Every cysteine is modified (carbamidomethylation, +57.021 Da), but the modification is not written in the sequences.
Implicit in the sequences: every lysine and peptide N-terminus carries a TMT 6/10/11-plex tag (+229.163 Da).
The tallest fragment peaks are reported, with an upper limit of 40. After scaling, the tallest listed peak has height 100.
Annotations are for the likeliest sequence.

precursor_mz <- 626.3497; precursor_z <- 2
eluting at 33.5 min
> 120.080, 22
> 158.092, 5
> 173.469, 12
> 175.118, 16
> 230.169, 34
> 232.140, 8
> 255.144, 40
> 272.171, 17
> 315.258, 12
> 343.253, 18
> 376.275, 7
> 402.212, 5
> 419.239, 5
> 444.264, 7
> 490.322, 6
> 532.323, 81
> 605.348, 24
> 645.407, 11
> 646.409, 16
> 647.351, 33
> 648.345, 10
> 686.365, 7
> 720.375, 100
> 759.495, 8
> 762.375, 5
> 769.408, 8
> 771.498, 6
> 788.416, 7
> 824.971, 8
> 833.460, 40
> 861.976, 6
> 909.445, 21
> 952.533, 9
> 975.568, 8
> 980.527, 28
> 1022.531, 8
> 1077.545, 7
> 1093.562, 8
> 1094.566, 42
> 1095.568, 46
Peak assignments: 120.080 = imm. F, 158.092 = y1-NH3, 175.118 = y1, 230.169 = intact tag, 255.144 = y2-NH3, 272.171 = y2, 315.258 = a1, 343.253 = b1, 402.212 = y3-NH3, 419.239 = y3, 490.322 = b2, 532.323 = y4, 605.348 = b3, 647.351 = y5, 720.375 = b4, 762.375 = y6, 833.460 = b5, 909.445 = y7, 952.533 = a6, 980.527 = b6
Candidate: LFDDLFPR (prob. 99%)
Elemental formula: C57[13C]4H91N12[15N]O15
Intensity explained: 68%
Cleavages seen: 7 of 7
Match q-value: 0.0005
Organism: Chaetomium thermophilum
Precursor neutral mass: 1250.685 Da
Order not shown by the fragments: none

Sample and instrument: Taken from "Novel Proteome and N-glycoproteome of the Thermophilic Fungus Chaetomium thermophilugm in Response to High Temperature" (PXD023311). Source species: Thermochaetoides thermophila. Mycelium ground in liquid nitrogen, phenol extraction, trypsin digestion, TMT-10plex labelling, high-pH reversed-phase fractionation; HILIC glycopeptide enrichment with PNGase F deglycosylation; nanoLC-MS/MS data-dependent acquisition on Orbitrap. The protease here was trypsin. Run on Q Exactive Plus, fragmented with HCD.